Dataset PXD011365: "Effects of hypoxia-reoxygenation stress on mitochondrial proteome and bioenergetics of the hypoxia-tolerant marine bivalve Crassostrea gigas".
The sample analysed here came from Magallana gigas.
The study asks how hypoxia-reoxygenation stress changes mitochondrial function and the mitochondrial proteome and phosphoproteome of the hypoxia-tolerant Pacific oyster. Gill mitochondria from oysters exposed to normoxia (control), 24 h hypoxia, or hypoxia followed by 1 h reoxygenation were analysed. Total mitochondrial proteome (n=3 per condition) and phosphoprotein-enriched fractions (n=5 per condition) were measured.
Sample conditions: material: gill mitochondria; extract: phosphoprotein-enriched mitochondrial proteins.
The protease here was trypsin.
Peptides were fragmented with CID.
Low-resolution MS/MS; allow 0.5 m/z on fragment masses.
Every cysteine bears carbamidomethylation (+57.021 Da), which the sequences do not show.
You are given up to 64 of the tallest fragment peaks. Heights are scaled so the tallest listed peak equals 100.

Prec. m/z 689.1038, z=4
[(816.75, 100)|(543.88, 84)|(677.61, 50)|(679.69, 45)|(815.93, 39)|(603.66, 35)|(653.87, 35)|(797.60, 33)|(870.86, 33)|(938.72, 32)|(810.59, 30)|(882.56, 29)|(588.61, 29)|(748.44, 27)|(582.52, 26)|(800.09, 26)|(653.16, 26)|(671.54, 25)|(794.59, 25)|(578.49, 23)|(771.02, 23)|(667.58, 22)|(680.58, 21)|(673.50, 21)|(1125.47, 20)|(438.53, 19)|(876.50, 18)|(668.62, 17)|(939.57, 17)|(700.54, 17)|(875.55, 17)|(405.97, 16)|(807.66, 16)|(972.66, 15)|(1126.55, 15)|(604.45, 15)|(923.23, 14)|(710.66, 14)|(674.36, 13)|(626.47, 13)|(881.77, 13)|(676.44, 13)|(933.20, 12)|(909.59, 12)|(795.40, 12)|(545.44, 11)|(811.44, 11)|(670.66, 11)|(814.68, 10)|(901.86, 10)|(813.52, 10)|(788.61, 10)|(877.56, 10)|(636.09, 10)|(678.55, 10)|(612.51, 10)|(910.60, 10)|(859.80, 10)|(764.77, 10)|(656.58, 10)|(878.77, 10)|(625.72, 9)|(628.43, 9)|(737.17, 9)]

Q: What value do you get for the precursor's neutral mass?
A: Applying (m/z − 1.00728) × 4 yields 2752.386 Da.

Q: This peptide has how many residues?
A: The peptide has 24 residues.

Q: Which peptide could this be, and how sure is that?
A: {"SGYGFINRDDTKEDVFVHQTAIIK": "very strong"}

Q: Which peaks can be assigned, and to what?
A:
543.88	y14(3+)
677.61	b12(2+)
870.86	y22(3+)
810.59	y7
800.09	b14(2+)
673.50	y6
1125.47	b10
700.54	y12(2+)
405.97	y7(2+)
972.66	b17(2+)
1126.55	b10 13C
923.23	b16(2+)
909.59	y8
545.44	y5
811.44	y7 13C
636.09	y11(2+)
764.77	y13(2+)

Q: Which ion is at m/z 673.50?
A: m/z 673.50 corresponds to y6, i.e. the last 6 residues (QTAIIK), charge 1+.